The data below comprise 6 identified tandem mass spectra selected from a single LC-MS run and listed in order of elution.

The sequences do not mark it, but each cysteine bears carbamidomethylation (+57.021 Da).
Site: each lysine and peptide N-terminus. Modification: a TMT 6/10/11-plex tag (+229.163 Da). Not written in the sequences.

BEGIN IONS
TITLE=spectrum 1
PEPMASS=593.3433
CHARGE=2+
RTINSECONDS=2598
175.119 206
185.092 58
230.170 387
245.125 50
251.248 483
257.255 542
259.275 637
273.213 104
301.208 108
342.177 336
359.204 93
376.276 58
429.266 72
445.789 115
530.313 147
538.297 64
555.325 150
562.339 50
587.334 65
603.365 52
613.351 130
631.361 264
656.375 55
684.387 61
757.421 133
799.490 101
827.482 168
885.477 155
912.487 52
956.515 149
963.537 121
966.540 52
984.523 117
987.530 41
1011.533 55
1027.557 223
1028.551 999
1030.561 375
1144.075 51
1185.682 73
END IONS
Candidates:
1) AQTTPVPSR (0.99)
Assigned peaks:
230.170	whole tag
342.177	y3-NH3
631.361	b4
175.119	y1
827.482	b6
885.477	y8
555.325	y5
530.313	b3
757.421	y7
613.351	b4-H2O
301.208	b1
273.213	a1
799.490	a6
359.204	y3
1185.682	p
429.266	b2
538.297	y5-NH3
656.375	y6
603.365	a4
245.125	y2-NH3

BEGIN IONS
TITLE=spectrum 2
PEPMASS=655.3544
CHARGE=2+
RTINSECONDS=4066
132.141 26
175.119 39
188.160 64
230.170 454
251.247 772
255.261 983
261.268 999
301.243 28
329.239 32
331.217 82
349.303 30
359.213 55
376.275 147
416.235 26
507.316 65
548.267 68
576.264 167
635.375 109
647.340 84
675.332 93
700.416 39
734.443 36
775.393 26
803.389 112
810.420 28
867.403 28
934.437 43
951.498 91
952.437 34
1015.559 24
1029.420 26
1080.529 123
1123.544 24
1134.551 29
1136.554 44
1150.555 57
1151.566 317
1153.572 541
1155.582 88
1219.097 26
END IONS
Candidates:
1) EGCVQMK (0.99)
Assigned peaks:
230.170	whole tag
576.264	b3
376.275	y1
803.389	b5
635.375	y3
675.332	b4
951.498	y6
647.340	a4
331.217	a1
548.267	a3
507.316	y2
359.213	b1
934.437	b6
734.443	y4
775.393	a5
416.235	b2

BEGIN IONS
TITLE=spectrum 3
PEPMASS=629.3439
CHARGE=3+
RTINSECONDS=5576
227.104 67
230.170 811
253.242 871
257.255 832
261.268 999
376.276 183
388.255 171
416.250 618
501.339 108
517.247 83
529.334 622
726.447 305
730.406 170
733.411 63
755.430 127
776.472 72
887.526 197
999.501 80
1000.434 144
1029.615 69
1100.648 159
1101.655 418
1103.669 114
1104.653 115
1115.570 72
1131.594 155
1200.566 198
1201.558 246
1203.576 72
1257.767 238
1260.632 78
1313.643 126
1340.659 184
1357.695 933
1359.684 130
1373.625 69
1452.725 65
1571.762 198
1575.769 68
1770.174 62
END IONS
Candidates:
1) WIPEEDGSPNRK (0.99)
Assigned peaks:
1357.695	y10
230.170	whole tag
529.334	b2
416.250	b1
726.447	y4-NH3
887.526	y6
1340.659	y10-NH3
376.276	y1
388.255	a1
1131.594	y8
755.430	b4
501.339	a2
999.501	b6
1260.632	y9

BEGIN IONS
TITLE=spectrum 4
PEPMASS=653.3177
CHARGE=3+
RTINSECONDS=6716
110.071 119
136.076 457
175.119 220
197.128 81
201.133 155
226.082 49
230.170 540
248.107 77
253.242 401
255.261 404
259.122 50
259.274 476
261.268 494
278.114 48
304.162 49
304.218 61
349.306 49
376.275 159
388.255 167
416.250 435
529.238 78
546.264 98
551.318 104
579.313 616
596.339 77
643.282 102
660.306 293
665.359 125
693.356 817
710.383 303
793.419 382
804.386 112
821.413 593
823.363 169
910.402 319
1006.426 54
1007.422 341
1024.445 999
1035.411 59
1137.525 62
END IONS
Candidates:
1) WYNQINSYNNQER (0.99)
Assigned peaks:
1024.445	y8
693.356	b3
579.313	b2
821.413	b4
230.170	whole tag
136.076	immonium Y
416.250	b1
793.419	a4
1007.422	y8-NH3
910.402	y7
660.306	y5
175.119	y1
823.363	y6
388.255	a1
665.359	a3
804.386	b4-NH3
551.318	a2
643.282	y5-NH3
546.264	y4
529.238	y4-NH3
1137.525	y9
1006.426	y8-H2O
304.162	y2
278.114	internal-YN

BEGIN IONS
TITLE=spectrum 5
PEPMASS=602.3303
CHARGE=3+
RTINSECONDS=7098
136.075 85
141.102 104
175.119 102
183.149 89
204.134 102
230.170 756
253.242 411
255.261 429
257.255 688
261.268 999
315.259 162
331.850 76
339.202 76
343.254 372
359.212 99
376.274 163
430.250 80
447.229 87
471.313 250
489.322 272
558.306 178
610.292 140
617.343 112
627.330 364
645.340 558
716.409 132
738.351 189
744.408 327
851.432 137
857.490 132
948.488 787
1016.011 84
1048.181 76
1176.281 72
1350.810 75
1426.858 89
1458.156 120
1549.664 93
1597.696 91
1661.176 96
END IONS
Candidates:
1) EAQSVIPLQYGTNR (0.99)
Assigned peaks:
948.488	y8
230.170	whole tag
645.340	b4
627.330	b4-H2O
744.408	b5
738.351	y6
558.306	b3
610.292	y5
851.432	y7
716.409	a5
857.490	b6
617.343	a4
175.119	y1
359.212	b1
447.229	y4
136.075	immonium Y
430.250	b2
339.202	internal-PLQ

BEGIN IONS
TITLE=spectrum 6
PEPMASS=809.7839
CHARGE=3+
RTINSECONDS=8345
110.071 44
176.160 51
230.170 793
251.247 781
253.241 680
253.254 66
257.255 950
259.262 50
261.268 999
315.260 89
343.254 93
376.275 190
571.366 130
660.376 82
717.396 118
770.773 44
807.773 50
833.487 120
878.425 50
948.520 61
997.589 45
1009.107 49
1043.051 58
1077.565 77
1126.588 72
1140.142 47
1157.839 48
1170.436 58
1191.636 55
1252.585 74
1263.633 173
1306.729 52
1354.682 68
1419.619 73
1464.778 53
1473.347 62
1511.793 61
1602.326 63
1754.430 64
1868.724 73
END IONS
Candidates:
1) ISTEFKWEDAGETVK (0.90)
Assigned peaks:
230.170	whole tag
376.275	y1
1263.633	y9
833.487	y6
343.254	b1
315.260	a1
660.376	b4
1077.565	y8
948.520	y7
1043.051	y14++

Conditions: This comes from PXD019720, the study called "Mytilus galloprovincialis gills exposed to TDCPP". The biological source of the sample is Mytilus galloprovincialis. Enzyme: trypsin. Instrument: LTQ Orbitrap Elite.